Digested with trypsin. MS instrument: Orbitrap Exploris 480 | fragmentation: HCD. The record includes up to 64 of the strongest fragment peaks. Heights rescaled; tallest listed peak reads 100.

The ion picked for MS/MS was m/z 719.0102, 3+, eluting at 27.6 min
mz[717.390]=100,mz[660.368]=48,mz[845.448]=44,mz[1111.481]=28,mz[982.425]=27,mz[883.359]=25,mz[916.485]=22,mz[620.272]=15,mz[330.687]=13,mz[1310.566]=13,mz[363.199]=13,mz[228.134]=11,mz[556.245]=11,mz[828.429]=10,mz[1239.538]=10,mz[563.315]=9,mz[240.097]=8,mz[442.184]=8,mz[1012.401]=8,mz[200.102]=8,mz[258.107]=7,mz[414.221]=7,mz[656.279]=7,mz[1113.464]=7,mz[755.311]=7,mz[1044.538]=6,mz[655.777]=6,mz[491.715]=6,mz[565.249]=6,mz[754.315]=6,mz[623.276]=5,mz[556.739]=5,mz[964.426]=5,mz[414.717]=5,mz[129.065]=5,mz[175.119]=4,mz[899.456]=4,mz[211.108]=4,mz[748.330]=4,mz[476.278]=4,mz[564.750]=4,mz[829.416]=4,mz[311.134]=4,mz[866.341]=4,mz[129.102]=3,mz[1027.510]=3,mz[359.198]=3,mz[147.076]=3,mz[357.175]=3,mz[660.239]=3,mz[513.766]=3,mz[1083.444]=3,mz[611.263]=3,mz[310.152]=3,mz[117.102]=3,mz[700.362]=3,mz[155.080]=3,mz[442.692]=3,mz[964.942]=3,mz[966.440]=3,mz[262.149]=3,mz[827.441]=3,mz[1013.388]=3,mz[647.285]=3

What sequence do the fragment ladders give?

The 3+ precursor ion, m/z 719.0102, has neutral mass 2154.009 Da.

y series, C-terminal residue first, counted from water plus a proton (19.018):
y1 175.119: +156.101 = R
y2 262.149: +87.030 = S
y3 363.199: +101.050 = T
y4 476.278: +113.079 = L/I
y5 563.315: +87.037 = S
y6 660.368: +97.053 = P
y7 717.390: +57.022 = G
y8 845.448: +128.058 = Q
y9 916.485: +71.037 = A
y10 1044.538: +128.053 = Q
The last y ion falls 1110.48 short of MH+, which corresponds to a stretch of undetermined residues

b ladder, read from the N-terminal end, beginning with a proton (1.007):
b2 228.134: +227.127 = maybe A + R, or L/I + N, or Q + V; order not shown
b3 357.175: +129.041 = E
b5 623.276: +266.101 = maybe E + H; order not shown
b6 754.315: +131.039 = M
b7 883.359: +129.044 = E
b8 982.425: +99.066 = V
b9 1111.481: +129.056 = E
b10 1239.538: +128.057 = Q
b11 1310.566: +71.028 = A

Sequence with mass gaps: (227.127 Da)E(266.101 Da)MEVEQAQGPSLTSR. Each L may be isoleucine.

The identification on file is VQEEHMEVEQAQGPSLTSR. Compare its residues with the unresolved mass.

227.127 Da is VQ, whose residues add up to 227.127.
266.101 Da is EH, whose residues add up to 266.102.
Calculated mass 2154.001 Da; observed 2154.009 Da.

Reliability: 99%
Identified fragments:
m/z 155.08: int(GP)
m/z 175.12: y(1)
m/z 200.10: int(QA)
m/z 211.11: b(2)-NH3
m/z 228.13: b(2)
m/z 240.10: int(QE-H2O)
m/z 258.11: int(QE)
m/z 262.15: y(2)
m/z 330.69: y(6)++
m/z 357.18: b(3)
m/z 359.20: y(7)++
m/z 363.20: y(3)
m/z 414.22: y(8)-H2O++
m/z 414.72: y(8)-NH3++
m/z 442.18: b(7)++
m/z 476.28: y(4)
m/z 491.72: b(8)++
m/z 513.77: y(10)-H2O++
m/z 556.25: b(9)++
m/z 563.32: y(5)
m/z 611.26: b(10)-H2O++
m/z 620.27: b(10)++
m/z 623.28: b(5)
m/z 647.29: b(11)-NH3++
m/z 655.78: b(11)++
m/z 656.28: b(11)++ iso1
m/z 660.37: y(6)
m/z 700.36: y(7)-NH3
m/z 717.39: y(7)
m/z 748.33: b(13)++
m/z 754.32: b(6)
m/z 827.44: y(8)-H2O
m/z 828.43: y(8)-NH3
m/z 845.45: y(8)
m/z 866.34: b(7)-NH3
m/z 883.36: b(7)
m/z 899.46: y(9)-NH3
m/z 916.49: y(9)
m/z 964.43: y(17)++
m/z 982.43: b(8)
m/z 1027.51: y(10)-NH3
m/z 1044.54: y(10)
m/z 1111.48: b(9)
m/z 1239.54: b(10)
m/z 1310.57: b(11)